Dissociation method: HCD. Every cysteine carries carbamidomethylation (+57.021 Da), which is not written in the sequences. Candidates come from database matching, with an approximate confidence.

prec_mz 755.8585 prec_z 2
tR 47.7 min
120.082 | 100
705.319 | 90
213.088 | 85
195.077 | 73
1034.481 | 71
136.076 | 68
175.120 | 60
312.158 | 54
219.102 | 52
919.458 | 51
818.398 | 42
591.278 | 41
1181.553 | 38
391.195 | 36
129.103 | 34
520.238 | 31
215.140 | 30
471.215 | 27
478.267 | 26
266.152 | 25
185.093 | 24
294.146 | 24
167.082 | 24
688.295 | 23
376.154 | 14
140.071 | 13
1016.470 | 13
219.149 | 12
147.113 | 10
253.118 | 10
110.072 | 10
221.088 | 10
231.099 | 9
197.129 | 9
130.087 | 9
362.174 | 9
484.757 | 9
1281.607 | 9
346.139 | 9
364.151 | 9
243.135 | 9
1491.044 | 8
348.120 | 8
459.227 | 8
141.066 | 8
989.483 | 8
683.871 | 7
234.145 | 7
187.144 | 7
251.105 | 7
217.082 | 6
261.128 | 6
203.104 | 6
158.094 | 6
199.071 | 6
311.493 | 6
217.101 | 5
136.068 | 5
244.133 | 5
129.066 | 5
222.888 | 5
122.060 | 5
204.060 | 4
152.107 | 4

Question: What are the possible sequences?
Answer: ETVFDTINAETDR - 99%

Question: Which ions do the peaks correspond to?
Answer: 120.082 (immonium F), 158.094 (y1-NH3), 175.120 (y1), 187.144 (internal TI-CO), 197.129 (internal TI-H2O), 199.071 (internal DT-H2O), 203.104 (a2), 213.088 (b2-H2O), 215.140 (internal TI), 217.082 (internal DT), 231.099 (b2), 312.158 (b3-H2O), 346.139 (internal FDT-H2O), 362.174 (internal VFD), 364.151 (internal FDT), 391.195 (y3), 459.227 (b4-H2O), 520.238 (y4), 591.278 (y5), 688.295 (y6-NH3), 705.319 (y6), 818.398 (y7), 919.458 (y8), 1016.470 (y9-H2O), 1034.481 (y9), 1181.553 (y10)

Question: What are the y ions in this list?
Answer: y1, y3, y4, y5, y6, y7, y8, y9 and y10.

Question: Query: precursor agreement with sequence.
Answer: Referenced to the computed m/z of 755.8546, the error is +5.1 ppm.

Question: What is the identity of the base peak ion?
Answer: Ion: immonium F. m/z: 120.082. Corresponds to the immonium ion of phenylalanine.